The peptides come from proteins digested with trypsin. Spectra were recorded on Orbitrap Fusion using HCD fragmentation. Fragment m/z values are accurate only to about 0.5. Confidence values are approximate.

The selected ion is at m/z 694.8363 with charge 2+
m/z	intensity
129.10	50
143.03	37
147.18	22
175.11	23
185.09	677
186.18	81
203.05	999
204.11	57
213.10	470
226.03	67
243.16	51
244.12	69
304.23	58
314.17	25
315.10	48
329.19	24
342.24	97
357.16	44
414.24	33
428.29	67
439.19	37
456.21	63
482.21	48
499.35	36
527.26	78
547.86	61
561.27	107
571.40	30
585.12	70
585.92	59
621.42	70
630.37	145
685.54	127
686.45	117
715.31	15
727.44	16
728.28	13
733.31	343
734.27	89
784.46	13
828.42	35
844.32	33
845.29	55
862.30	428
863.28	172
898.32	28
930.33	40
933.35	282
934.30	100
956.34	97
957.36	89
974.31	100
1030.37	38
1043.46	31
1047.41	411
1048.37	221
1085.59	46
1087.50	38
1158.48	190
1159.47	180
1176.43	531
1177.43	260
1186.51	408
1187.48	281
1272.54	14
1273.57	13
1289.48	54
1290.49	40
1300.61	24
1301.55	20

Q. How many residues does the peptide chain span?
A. Number of residues: 13.

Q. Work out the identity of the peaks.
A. 203.05 -> y2 | 304.23 -> y3 | 561.27 -> y5 | 733.31 -> y7 | 862.30 -> y8 | 933.35 -> y9 | 1047.41 -> y10 | 1176.43 -> y11 | 1289.48 -> y12 | 213.10 -> b2 | 342.24 -> b3 | 456.21 -> b4 | 527.26 -> b5 | 828.42 -> b8 | 1085.59 -> b10 | 1186.51 -> b11 | 715.31 -> y7-H2O | 844.32 -> y8-H2O | 845.29 -> y8-NH3 | 1030.37 -> y10-NH3 | 1272.54 -> y12-NH3 | 439.19 -> b4-NH3 | 185.09 -> a2 | 314.17 -> a3 | 428.29 -> a4 | 499.35 -> a5 | 956.34 -> a9 | 1158.48 -> y11-H2O or a11 | 685.54 -> parent-H2O^2+ | 734.27 -> y7 M+1 | 863.28 -> y8 M+1 | 934.30 -> y9 M+1 | 1048.37 -> y10 M+1 | 1177.43 -> y11 M+1 | 1187.48 -> b11 M+1 | 1273.57 -> y12-NH3 M+1 | 1290.49 -> y12 M+1

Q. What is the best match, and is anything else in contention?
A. VLENAEGDRTTPS
Reliability: 99%

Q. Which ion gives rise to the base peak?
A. m/z: 203.05 | Ion: y2 | Description: the last 2 residues (PS), charge 1+

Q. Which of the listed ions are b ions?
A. b2, b3, b4, b5, b8, b10 and b11.